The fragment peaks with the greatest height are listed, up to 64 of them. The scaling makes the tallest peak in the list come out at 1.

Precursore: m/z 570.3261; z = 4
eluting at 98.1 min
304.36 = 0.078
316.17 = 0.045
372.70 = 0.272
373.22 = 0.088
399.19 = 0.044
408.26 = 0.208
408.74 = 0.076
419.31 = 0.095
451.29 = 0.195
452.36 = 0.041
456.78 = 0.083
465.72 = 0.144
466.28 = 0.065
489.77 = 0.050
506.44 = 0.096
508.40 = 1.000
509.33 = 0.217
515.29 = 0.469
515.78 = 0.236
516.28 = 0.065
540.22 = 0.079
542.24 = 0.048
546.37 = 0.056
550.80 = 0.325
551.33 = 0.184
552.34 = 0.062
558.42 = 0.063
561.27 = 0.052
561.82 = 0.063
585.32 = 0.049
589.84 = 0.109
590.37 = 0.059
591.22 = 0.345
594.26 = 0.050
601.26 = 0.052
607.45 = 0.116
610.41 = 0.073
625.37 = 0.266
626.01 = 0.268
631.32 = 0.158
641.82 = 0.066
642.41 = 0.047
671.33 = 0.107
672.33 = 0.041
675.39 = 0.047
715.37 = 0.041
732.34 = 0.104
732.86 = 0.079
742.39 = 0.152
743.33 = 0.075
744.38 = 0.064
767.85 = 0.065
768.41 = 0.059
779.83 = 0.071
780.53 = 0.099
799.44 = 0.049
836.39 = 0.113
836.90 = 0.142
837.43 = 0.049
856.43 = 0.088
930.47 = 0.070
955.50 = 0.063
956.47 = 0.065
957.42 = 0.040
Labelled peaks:
451.29  y1 +K(tmtpro)
508.40  y2 +G
607.45  y3 +V
589.84  y8++
625.37  y9++ +A
732.34  y11++ +DV
419.31  b1 +(tmtpro)-N
631.32  b3 +PD
372.70  b4++ +L
408.26  b5++ +A
930.47  b6 +D
515.29  b7++ +V
550.80  b8++ +A
715.37  b11++ +SLE
836.90  b13++ +EL
452.36  y1 isotope
509.33  y2 isotope
Rank 1: (tmtpro)-NPDLADVASLEELVGK(tmtpro)
Confidence: 99%
Precursor error: +1.7 ppm
Explained intensity: 49%
Backbone bonds with an ion: 11 of 15
Source protein: 6-phosphogluconate dehydrogenase, decarboxylating (KY5_4064, A0A291QBT1)
Taxon: Streptomyces formicae
Observed mass: 2277.275 Da
Stretches of unproven order: P2-D3, S9-E11, E12-L13

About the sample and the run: Organism of origin: Streptomyces formicae. Sample conditions: material: whole-cell biomass; medium: SFM agar; time: 5 days growth. The proteins underwent trypsin digestion. MS instrument: Orbitrap Eclipse | fragmentation: CID. MS2 resolution: low (0.5 m/z tolerance).